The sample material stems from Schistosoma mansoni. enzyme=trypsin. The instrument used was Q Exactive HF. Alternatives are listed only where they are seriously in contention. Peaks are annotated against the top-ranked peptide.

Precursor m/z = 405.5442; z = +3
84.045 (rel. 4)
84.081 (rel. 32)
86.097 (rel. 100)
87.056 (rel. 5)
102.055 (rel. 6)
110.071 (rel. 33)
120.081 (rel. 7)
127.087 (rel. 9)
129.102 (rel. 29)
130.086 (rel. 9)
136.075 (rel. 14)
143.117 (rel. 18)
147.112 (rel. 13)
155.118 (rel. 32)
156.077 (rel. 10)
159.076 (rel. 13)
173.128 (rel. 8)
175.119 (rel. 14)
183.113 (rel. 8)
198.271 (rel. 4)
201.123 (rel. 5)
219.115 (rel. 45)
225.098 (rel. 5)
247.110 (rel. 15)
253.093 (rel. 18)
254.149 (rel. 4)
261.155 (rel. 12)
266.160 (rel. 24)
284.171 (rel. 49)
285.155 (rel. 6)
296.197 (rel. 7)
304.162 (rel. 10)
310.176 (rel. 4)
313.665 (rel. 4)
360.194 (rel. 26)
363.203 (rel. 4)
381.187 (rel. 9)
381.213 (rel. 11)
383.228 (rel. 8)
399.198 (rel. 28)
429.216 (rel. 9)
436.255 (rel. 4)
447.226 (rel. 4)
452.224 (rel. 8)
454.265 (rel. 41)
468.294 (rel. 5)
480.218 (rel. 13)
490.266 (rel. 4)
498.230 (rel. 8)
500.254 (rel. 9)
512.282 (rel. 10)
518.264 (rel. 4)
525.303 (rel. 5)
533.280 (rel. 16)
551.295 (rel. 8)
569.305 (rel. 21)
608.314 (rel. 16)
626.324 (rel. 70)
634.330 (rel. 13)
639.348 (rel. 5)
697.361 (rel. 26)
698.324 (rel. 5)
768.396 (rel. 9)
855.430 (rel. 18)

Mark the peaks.
147.112 [y1 +K]; 284.171 [y2 +H]; 399.198 [y3 +D]; 512.282 [y4 +I]; 569.305 [y5 +G]; 285.155 [y5^2]; 626.324 [y6 +G]; 313.665 [y6^2]; 697.361 [y7 +A]; 768.396 [y8 +A]; 855.430 [y9 +S]; 247.110 [b2 +M(ox)V]; 360.194 [b3 +L]; 447.226 [b4 +S]; 518.264 [b5 +A]; 129.102 [y1-H2O]; 130.086 [y1-NH3]; 266.160 [y2-H2O]; 381.187 [y3-H2O]; 551.295 [y5-H2O]; 608.314 [y6-H2O]; 183.113 [b2-CH4SO]; 296.197 [b3-CH4SO]; 383.228 [b4-CH4SO]; 429.216 [b4-H2O]; 454.265 [b5-CH4SO]; 500.254 [b5-H2O]; 525.303 [b6-CH4SO]; 639.348 [b8-CH4SO]; 219.115 [a2]; 490.266 [a5]; 159.076 [SA internal]; 173.128 [LS-CO internal]; 201.123 [LS internal]; 225.098 [DH-CO internal]; 253.093 [DH internal]; 84.081 [imm(K-NH3)]; 86.097 [imm(L/I)]; 110.071 [imm(H)]

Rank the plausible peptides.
{"M(ox)VLSAAGGIDHK": "almost certain"}

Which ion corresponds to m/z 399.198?
m/z 399.198 corresponds to y3, i.e. the last 3 residues (DHK), charge 1+.

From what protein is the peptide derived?
Mitochondrial-processing peptidase subunit beta (A0A3Q0KC72), residues 222 to 233.